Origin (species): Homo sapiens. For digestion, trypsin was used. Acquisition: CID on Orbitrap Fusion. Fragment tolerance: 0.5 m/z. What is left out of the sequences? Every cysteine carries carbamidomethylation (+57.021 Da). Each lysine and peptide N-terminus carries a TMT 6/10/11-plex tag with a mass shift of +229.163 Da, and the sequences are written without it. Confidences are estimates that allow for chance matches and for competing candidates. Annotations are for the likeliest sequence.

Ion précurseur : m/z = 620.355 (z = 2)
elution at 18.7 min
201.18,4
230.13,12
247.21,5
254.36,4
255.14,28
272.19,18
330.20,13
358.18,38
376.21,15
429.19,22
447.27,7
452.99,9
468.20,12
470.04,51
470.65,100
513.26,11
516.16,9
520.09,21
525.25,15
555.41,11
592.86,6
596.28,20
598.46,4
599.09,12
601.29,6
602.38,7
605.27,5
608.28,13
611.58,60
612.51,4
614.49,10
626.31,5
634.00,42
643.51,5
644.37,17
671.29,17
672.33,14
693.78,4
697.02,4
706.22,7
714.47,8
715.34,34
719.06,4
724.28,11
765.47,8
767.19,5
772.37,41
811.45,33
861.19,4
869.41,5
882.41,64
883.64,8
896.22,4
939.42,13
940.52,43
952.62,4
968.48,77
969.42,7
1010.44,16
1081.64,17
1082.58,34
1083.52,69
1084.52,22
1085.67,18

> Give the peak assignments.
b8 (968.48); y9 (882.41); prec-H2O^2 (611.58); b6 (772.37); b1 (358.18); b5 (715.34); y8 (811.45); y2-NH3 (255.14); b2 (429.19); y6 (596.28); y2 (272.19); b4 (644.37); y5 (525.25); a1 (330.20); y4 (468.20); y7 (724.28); b3 (516.16); b8 iso1 (969.42); b4-H2O (626.31); b7 (869.41)

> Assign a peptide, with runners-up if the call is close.
QASQAGPVPR
ID confidence: 99%

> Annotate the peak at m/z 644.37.
You are looking at b4 at m/z 644.37, which corresponds to the first 4 residues (QASQ), charge 1+.

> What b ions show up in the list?
b1, b2, b3, b4, b5, b6, b7 and b8.

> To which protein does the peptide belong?
Synapsin-1 (SYN1, P17600), residues 603 to 612.

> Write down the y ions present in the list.
y2, y4, y5, y6, y7, y8 and y9.